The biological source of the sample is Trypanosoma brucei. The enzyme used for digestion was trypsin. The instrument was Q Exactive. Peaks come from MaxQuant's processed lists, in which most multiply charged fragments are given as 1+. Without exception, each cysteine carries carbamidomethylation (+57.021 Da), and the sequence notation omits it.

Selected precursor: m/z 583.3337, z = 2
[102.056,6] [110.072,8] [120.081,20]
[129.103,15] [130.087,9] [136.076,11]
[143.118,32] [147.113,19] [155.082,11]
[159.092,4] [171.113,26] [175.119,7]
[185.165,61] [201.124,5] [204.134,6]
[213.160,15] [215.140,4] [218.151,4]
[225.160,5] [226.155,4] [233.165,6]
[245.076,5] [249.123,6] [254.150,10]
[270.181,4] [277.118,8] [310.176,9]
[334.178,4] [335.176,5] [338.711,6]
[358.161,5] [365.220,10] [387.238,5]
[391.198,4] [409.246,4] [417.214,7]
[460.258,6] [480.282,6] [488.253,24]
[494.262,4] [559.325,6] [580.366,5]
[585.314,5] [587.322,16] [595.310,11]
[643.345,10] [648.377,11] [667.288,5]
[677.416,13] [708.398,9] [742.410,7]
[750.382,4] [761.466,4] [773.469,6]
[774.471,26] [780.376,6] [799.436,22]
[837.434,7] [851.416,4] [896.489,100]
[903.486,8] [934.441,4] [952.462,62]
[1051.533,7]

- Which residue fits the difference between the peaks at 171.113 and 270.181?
  They sit 99.068 apart, and that matches valine (V) (residue mass 99.068).

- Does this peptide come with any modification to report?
  No.

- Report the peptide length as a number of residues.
  11 residues in total.

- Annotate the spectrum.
  * 147.113 = y1
* 310.176 = y2
* 409.246 = y3
* 480.282 = y4
* 643.345 = y5
* 742.410 = y6
* 799.436 = y7
* 896.489 = y8
* 171.113 = b2
* 270.181 = b3
* 129.103 = y1-H2O
* 130.087 = y1-NH3
* 143.118 = a2
* 254.150 = VPG internal
* 334.178 = VYA internal
* 391.198 = GVYA internal
* 417.214 = PGVY internal
* 488.253 = PGVYA internal
* 587.322 = PGVYAV internal
* 136.076 = imm Y

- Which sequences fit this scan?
  GLVPGVYAVYK 99%

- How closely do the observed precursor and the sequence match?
  Taking 583.3344 as the calculated m/z, the error equals -1.2 ppm.